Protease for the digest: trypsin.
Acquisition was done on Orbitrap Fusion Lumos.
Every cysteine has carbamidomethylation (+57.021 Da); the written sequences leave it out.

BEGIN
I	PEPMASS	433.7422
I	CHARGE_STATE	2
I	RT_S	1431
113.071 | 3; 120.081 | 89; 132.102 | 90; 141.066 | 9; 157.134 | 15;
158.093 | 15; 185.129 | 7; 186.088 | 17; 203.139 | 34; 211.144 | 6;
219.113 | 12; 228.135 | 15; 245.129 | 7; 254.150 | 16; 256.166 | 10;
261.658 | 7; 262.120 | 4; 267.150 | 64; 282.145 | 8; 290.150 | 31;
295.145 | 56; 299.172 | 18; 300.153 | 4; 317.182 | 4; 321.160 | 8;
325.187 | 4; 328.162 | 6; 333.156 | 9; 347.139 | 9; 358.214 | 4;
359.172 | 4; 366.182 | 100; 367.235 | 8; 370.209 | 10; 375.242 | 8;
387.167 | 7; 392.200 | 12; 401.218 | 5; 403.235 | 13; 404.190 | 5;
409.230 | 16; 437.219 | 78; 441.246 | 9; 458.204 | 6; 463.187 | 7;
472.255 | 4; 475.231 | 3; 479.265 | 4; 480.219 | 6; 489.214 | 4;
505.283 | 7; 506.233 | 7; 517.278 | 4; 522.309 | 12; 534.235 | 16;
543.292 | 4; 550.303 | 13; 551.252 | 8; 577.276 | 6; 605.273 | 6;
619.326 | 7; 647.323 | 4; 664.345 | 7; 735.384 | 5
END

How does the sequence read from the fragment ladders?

The precursor's neutral mass is 865.470 Da, given m/z 433.7422 and charge 2+.

The y ladder begins at 19.018 (water plus a proton) and is read from the C-terminus:
y1 132.102: +113.084 = L/I
y2 203.139: +71.037 = A
y3 317.182: +114.043 = N
Step from the last y ion to MH+: 549.30 = a gap, left open

Take a proton (1.007) as the start and read the b series from the N-terminus:
b2 295.145: +294.138 = a mass that would fit F + F
b3 366.182: +71.037 = A
b4 437.219: +71.037 = A
b5 550.303: +113.084 = L/I
b6 664.345: +114.042 = N
b7 735.384: +71.039 = A
Subtract the last b ion from the whole peptide (MH+, less water): 113.08 = L/I

The steps fix [294.138 Da]AALNAL, where a mass stands for residues that they leave open. Each L may be isoleucine.

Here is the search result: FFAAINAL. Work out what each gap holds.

294.138 = FF (calculated 294.137)
Calculated mass 865.470 Da; observed 865.470 Da.

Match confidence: 99%
Assignments: y1 = 132.102, y2 = 203.139, y3 = 317.182, b2 = 295.145, b3 = 366.182, b4 = 437.219, b5 = 550.303, b6 = 664.345, b7 = 735.384, y2-H2O = 185.129, y3-H2O = 299.172, y3-NH3 = 300.153, b6-NH3 = 647.323, a2 = 267.150, a5 = 522.309, internal-NA-CO = 158.093, internal-NA = 186.088, internal-FA = 219.113, internal-IN = 228.135, internal-AAI = 256.166, internal-FAA = 290.150, internal-AAIN = 370.209, internal-FAAI = 403.235, Imm-F = 120.081